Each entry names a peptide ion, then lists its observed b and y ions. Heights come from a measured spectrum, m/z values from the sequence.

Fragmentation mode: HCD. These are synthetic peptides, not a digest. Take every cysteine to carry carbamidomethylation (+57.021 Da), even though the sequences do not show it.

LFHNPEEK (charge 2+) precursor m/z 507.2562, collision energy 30
147.11 (349) <y1> / 261.16 (107) <b2> / 276.16 (283) <y2> / 377.18 (999) <y6^2>
398.22 (163) <b3> / 450.71 (360) <y7^2> / 502.25 (526) <y4> / 512.26 (263) <b4>
616.29 (381) <y5> / 753.35 (489) <y6>

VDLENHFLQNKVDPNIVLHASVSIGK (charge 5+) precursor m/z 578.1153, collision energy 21
147.11 (32) <y1> / 204.13 (48) <y2> / 215.10 (999) <b2> / 328.19 (89) <b3>
354.67 (66) <b6^2> / 399.73 (109) <y8^2> / 404.25 (31) <y4> / 428.20 (42) <b7^2>
445.60 (272) <y13^3> / 456.27 (63) <y9^2> / 457.23 (37) <b4> / 479.92 (64) <b12^3>
505.80 (149) <y10^2> / 516.96 (36) <y15^3> / 518.26 (229) <b13^3> / 559.66 (36) <y16^3>
562.35 (55) <y11^2> / 588.63 (66) <b15^3> / 590.35 (69) <y6> / 597.68 (49) <y17^3>
640.36 (98) <y18^3> / 661.39 (113) <y7> / 667.89 (528) <y13^2> / 678.06 (240) <y19^3>
725.41 (129) <y14^2> / 727.08 (92) <y20^3> / 766.41 (43) <b20^3> / 774.94 (108) <y15^2>
776.89 (134) <b13^2> / 798.45 (114) <y8> / 882.44 (92) <b15^2> / 911.53 (55) <y9>

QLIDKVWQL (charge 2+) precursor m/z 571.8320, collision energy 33
132.10 (434) <y1> / 242.15 (999) <b2> / 260.16 (275) <y2> / 355.23 (85) <b3>
442.26 (67) <b7^2> / 446.24 (255) <y3> / 506.28 (179) <b8^2> / 598.36 (45) <b5>
673.40 (154) <y5> / 697.42 (64) <b6> / 788.43 (412) <y6> / 883.50 (139) <b7>
901.51 (537) <y7>

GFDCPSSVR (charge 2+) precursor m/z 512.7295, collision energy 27
175.12 (50) <y1> / 205.10 (242) <b2> / 273.16 (44) <y5^2> / 274.19 (13) <y2>
320.12 (159) <b3> / 353.17 (136) <y6^2> / 361.22 (26) <y3> / 410.68 (27) <y7^2>
448.25 (58) <y4> / 480.15 (37) <b4> / 545.30 (999) <y5> / 705.33 (289) <y6>
820.36 (508) <y7>

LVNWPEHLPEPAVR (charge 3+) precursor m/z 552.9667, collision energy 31
175.12 (76) <y1> / 213.16 (286) <b2> / 221.64 (18) <y4^2> / 274.19 (5) <y2>
327.20 (147) <b3> / 334.69 (66) <y6^2> / 345.22 (12) <y3> / 391.23 (14) <y7^2>
438.72 (15) <b7^2> / 442.28 (315) <y4> / 459.76 (162) <y8^2> / 495.26 (6) <b8^2>
513.28 (19) <b4> / 524.28 (31) <y9^2> / 543.79 (4) <b9^2> / 571.32 (38) <y5>
572.81 (721) <y10^2> / 656.84 (13) <b11^2> / 665.85 (214) <y11^2> / 668.37 (999) <y6>
692.36 (5) <b12^2> / 722.87 (317) <y12^2> / 772.40 (114) <y13^2> / 781.46 (174) <y7>
876.44 (32) <b7> / 918.52 (84) <y8> / 989.52 (10) <b8> / 1047.56 (44) <y9>
1144.61 (200) <y10> / 1330.69 (3) <y11>

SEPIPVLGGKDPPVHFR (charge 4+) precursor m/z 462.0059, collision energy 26
175.12 (23) <y1> / 217.08 (301) <b2> / 322.19 (28) <y2> / 328.19 (22) <y5^2>
376.71 (792) <y6^2> / 434.23 (15) <y7^2> / 441.25 (15) <y12^3> / 459.25 (46) <y3>
473.60 (760) <y13^3> / 511.30 (34) <y14^3> / 526.79 (18) <y9^2> / 543.65 (72) <y15^3>
555.30 (96) <y10^2> / 611.84 (289) <y11^2> / 655.37 (51) <y5> / 661.37 (54) <y12^2>
709.90 (999) <y13^2> / 752.42 (203) <y6> / 766.44 (20) <y14^2> / 867.45 (21) <y7>
1109.59 (22) <y10>

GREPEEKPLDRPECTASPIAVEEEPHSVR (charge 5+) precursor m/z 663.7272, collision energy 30
175.12 (113) <y1> / 214.13 (28) <b2> / 249.64 (78) <y4^2> / 274.19 (44) <y2>
285.14 (8) <b5^2> / 298.17 (526) <y5^2> / 343.17 (114) <b3> / 349.66 (6) <b6^2>
361.22 (179) <y3> / 362.69 (28) <y6^2> / 413.71 (30) <b7^2> / 427.21 (85) <y7^2>
440.23 (30) <b4> / 454.91 (187) <y12^3> / 462.23 (47) <b8^2> / 483.92 (31) <y13^3>
491.73 (132) <y8^2> / 498.28 (121) <y4> / 511.93 (10) <b13^3> / 518.77 (26) <b9^2>
541.27 (248) <y9^2> / 541.28 (248) <y15^3> / 565.27 (64) <b14^3> / 569.27 (326) <b5>
576.29 (20) <b10^2> / 576.79 (219) <y10^2> / 594.62 (9) <y16^3> / 595.33 (999) <y5>
598.95 (92) <b15^3> / 622.63 (275) <b16^3> / 633.33 (46) <y11^2> / 637.64 (15) <y17^3>
651.64 (746) <b17^3> / 654.34 (30) <b11^2> / 669.99 (13) <y18^3> / 681.85 (206) <y12^2>
683.99 (198) <b18^3> / 698.31 (442) <b6> / 721.69 (199) <b19^3> / 722.02 (253) <y19^3>
724.37 (220) <y6> / 725.37 (119) <y13^2> / 745.37 (221) <b20^3> / 760.36 (21) <y20^3>
767.39 (17) <b13^2> / 778.39 (31) <b21^3> / 821.40 (23) <b22^3> / 826.41 (209) <b7>
830.41 (81) <y22^3> / 853.42 (310) <y7> / 897.93 (26) <b15^2> / 933.44 (80) <b16^2>
976.96 (232) <b17^2> / 982.46 (336) <y8> / 1081.53 (144) <y9> / 1082.03 (74) <b19^2>
1082.53 (172) <y19^2> / 1117.55 (129) <b20^2> / 1151.57 (12) <b10> / 1152.56 (161) <y10>
1265.65 (17) <y11> / 1362.70 (20) <y12>

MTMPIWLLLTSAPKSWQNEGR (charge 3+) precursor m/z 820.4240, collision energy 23
232.14 (10) <y2> / 233.10 (261) <b2> / 364.14 (80) <b3> / 461.19 (16) <b4>
551.28 (16) <y9^2> / 574.27 (24) <b5> / 586.79 (21) <y10^2> / 630.31 (23) <y11^2>
680.83 (44) <y12^2> / 737.38 (55) <y13^2> / 760.35 (17) <b6> / 793.92 (70) <y14^2>
850.46 (80) <y15^2> / 873.44 (9) <b7> / 943.50 (146) <y16^2> / 1000.04 (56) <y17^2>
1048.57 (999) <y18^2> / 1101.54 (18) <y9> / 1114.09 (272) <y19^2> / 1164.61 (126) <y20^2>

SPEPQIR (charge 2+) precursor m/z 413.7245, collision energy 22
175.12 (107) <y1> / 185.09 (293) <b2> / 257.16 (47) <y4^2> / 288.20 (44) <y2>
314.13 (277) <b3> / 321.68 (16) <y5^2> / 370.21 (645) <y6^2> / 411.19 (2) <b4>
416.26 (27) <y3> / 513.31 (999) <y4> / 539.25 (6) <b5> / 642.36 (334) <y5>
652.33 (13) <b6> / 739.41 (32) <y6>

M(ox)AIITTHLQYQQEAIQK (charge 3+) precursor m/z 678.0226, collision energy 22
147.11 (40) <y1> / 219.08 (323) <b2> / 275.17 (46) <y2> / 332.16 (540) <b3>
358.70 (7) <y6^2> / 388.26 (21) <y3> / 392.70 (16) <b7^2> / 422.73 (10) <y7^2>
445.25 (67) <b4> / 449.25 (26) <b8^2> / 459.29 (42) <y4> / 504.26 (41) <y8^2>
513.28 (66) <b9^2> / 546.30 (7) <b5> / 568.29 (11) <y9^2> / 588.34 (41) <y5>
594.81 (26) <b10^2> / 624.83 (27) <y10^2> / 647.34 (13) <b6> / 658.84 (25) <b11^2>
693.36 (36) <y11^2> / 716.39 (65) <y6> / 722.87 (22) <b12^2> / 743.89 (78) <y12^2>
784.40 (14) <b7> / 787.39 (29) <b13^2> / 794.41 (323) <y13^2> / 822.91 (33) <b14^2>
844.45 (45) <y7> / 850.95 (999) <y14^2> / 879.45 (12) <b15^2> / 897.49 (11) <b8>
907.49 (497) <y15^2> / 943.01 (88) <y16^2> / 1007.52 (91) <y8> / 1025.54 (20) <b9>
1135.57 (26) <y9> / 1188.61 (8) <b10> / 1248.66 (13) <y10> / 1316.67 (4) <b11>

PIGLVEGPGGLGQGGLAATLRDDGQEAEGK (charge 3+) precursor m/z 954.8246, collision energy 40
147.11 (74) <y1> / 204.13 (304) <y2> / 211.14 (293) <b2> / 268.17 (999) <b3>
333.18 (93) <y3> / 381.25 (338) <b4> / 404.21 (121) <y4> / 480.32 (55) <b5>
533.26 (47) <y5> / 609.36 (19) <b6> / 661.32 (7) <y6> / 666.38 (13) <b7>
718.34 (49) <y7> / 730.85 (4) <y14^2> / 787.39 (5) <y15^2> / 815.91 (4) <y16^2>
833.36 (14) <y8> / 844.42 (11) <y17^2> / 877.48 (13) <b10> / 908.45 (7) <y18^2>
936.96 (19) <y19^2> / 948.39 (9) <y9> / 990.56 (5) <b11> / 993.50 (7) <y20^2>
1022.01 (6) <y21^2> / 1050.52 (4) <y22^2> / 1099.05 (13) <y23^2> / 1104.49 (11) <y10>
1127.56 (14) <y24^2> / 1192.08 (6) <y25^2> / 1217.58 (15) <y11> / 1241.61 (5) <y26^2>
1289.68 (5) <b15> / 1318.62 (23) <y12> / 1326.66 (5) <y28^2> / 1389.66 (29) <y13>
1460.70 (36) <y14> / 1573.78 (8) <y15> / 1630.80 (15) <y16> / 1687.82 (38) <y17>
1872.90 (13) <y19>

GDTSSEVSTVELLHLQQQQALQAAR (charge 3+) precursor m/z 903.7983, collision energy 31
175.12 (242) <y1> / 246.16 (153) <y2> / 274.10 (128) <b3> / 317.19 (124) <y3>
445.25 (121) <y4> / 558.34 (101) <y5> / 577.21 (66) <b6> / 629.37 (68) <y6>
676.28 (78) <b7> / 696.38 (361) <y12^2> / 752.92 (128) <y13^2> / 757.43 (94) <y7>
809.46 (81) <y14^2> / 873.98 (158) <y15^2> / 885.49 (186) <y8> / 923.52 (184) <y16^2>
974.04 (302) <y17^2> / 1013.55 (203) <y9> / 1017.56 (999) <y18^2> / 1067.09 (398) <y19^2>
1131.61 (267) <y20^2> / 1141.61 (295) <y10> / 1175.13 (176) <y21^2> / 1218.65 (226) <y22^2>
1254.69 (290) <y11> / 1391.75 (322) <y12>

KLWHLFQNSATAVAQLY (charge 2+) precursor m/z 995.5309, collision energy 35
182.08 (868) <y1> / 242.19 (67) <b2> / 295.17 (610) <y2> / 423.22 (110) <y3>
428.27 (177) <b3> / 494.26 (43) <y4> / 534.29 (115) <b8^2> / 565.32 (337) <b4>
577.81 (255) <b9^2> / 613.33 (459) <b10^2> / 663.85 (747) <b11^2> / 664.37 (551) <y6>
678.41 (379) <b5> / 699.37 (999) <b12^2> / 748.90 (387) <b13^2> / 784.42 (244) <b14^2>
825.48 (246) <b6> / 848.45 (93) <b15^2> / 904.99 (46) <b16^2> / 953.54 (189) <b7>
1067.58 (171) <b8> / 1154.61 (88) <b9> / 1225.65 (167) <b10> / 1326.70 (92) <b11>
1397.73 (158) <b12> / 1496.80 (76) <b13>

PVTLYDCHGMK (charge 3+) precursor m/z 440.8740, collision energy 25
147.11 (309) <y1> / 197.13 (378) <b2> / 278.15 (31) <y2> / 298.18 (130) <b3>
316.64 (307) <y5^2> / 335.17 (109) <y3> / 374.15 (34) <y6^2> / 411.26 (51) <b4>
455.68 (333) <y7^2> / 472.23 (74) <y4> / 512.22 (264) <y8^2> / 522.23 (112) <b9^2>
562.75 (999) <y9^2> / 612.28 (265) <y10^2> / 632.26 (110) <y5> / 689.35 (80) <b6>
747.29 (254) <y6> / 910.35 (511) <y7> / 1023.44 (86) <y8>